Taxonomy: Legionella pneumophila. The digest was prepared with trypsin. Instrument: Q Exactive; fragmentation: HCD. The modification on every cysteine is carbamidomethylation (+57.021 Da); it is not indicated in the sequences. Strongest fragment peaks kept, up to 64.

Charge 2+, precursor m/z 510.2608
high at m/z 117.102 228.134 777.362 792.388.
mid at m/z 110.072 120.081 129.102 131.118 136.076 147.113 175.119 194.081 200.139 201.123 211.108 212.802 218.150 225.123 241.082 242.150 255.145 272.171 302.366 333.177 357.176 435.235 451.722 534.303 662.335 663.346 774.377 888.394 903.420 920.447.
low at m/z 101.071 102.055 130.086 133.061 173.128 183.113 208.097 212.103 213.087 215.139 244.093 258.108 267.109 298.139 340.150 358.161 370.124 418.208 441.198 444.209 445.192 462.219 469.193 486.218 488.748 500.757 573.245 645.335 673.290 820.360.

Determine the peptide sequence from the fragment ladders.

The neutral mass is 1018.507 Da for the 2+ precursor at m/z 510.2608.

The y ladder begins at 19.018 (water plus a proton) and is read from the C-terminus:
y1 175.119: +156.101 = R
y2 272.171: +97.052 = P
y3 435.235: +163.064 = Y
y4 534.303: +99.068 = V
y5 663.346: +129.043 = E
y6 792.388: +129.042 = E
y7 920.447: +128.059 = Q
Between the last y ion and the whole peptide (MH+): 99.07 = V

b series (read from the N-terminus; start 1.007, a proton):
b2 228.134: +227.127 = possibly A + R, or L/I + N, or Q + V
b3 357.176: +129.042 = E
b4 486.218: +129.042 = E

Record: peptide VQEEVYPR, matched; mass 1018.508 Da, calculated.

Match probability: 99%
Fragment ions:
ion	m/z
y1+	175.12
y2+	272.17
y3+	435.24
y4+	534.30
y5+	663.35
y6+	792.39
y7+	920.45
b2+	228.13
b3+	357.18
b4+	486.22
y2-NH3+	255.15
y3-NH3+	418.21
y5-H2O+	645.34
y6-H2O+	774.38
y7-NH3+	903.42
y7-H2O++	451.72
b2-NH3+	211.11
b3-NH3+	340.15
b4-NH3+	469.19
a2+	200.14
QE internal	258.11
EEV internal	358.16
imm. Q	101.07
imm. E	102.06
imm. Y	136.08